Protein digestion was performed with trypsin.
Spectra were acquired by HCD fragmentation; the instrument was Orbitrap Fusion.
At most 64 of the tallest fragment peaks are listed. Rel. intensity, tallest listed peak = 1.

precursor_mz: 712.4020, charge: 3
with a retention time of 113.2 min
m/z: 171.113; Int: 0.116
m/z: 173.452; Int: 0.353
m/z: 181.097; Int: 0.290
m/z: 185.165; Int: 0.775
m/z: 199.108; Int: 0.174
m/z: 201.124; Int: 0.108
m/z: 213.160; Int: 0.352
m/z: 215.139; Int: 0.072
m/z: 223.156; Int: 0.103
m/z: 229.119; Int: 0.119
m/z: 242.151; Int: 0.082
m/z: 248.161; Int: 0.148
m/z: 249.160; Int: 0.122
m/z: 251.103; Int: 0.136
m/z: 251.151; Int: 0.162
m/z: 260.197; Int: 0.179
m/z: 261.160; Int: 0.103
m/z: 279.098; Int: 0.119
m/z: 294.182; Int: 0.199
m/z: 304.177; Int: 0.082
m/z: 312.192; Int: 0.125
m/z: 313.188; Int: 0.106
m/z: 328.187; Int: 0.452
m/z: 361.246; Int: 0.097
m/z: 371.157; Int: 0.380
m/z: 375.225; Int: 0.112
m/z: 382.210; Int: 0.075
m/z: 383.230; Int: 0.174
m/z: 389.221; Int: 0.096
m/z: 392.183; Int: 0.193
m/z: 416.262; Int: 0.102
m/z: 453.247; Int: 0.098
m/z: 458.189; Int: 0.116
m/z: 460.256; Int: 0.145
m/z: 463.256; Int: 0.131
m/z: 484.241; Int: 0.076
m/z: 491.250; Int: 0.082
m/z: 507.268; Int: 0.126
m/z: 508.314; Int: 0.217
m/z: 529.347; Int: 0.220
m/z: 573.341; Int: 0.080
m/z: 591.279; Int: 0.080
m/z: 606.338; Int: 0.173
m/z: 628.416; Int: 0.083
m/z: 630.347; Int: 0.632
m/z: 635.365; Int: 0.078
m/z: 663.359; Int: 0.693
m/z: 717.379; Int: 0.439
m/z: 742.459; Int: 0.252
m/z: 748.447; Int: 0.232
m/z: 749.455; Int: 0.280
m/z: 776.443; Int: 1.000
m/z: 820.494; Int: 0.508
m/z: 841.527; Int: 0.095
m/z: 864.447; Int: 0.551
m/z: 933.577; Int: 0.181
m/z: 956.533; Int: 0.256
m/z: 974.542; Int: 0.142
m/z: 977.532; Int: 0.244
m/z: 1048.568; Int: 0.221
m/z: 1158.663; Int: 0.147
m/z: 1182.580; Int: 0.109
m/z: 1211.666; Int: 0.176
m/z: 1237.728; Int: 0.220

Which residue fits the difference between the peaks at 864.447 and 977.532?
The interval measures 113.085 and matches leucine or isoleucine (L/I), residue mass 113.084.

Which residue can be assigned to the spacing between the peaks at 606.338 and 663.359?
A difference of 57.021 is observed; it matches glycine (G), residue mass 57.021.

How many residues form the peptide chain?
Its length is 21 residues.

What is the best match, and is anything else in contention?
HLAQGVGIPTLAIFSPSADLK
Estimated confidence: 0.99

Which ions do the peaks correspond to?
ion	m/z
a2	223.156
b2	251.151
y2	260.197
int(IPT-H2O)	294.182
b3-H2O	304.177
int(IPT)	312.192
int(LAQ)	313.188
int(PSAD)	371.157
y3	375.225
int(PTLA)	383.230
int(PSADL)	484.241
b5	507.268
b6	606.338
y6	630.347
a7	635.365
b7	663.359
y7	717.379
a8	748.447
b8	776.443
y8	864.447
b10-H2O	956.533
b10	974.542
y9	977.532
y10	1048.568
b12	1158.663

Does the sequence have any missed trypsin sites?
No, none.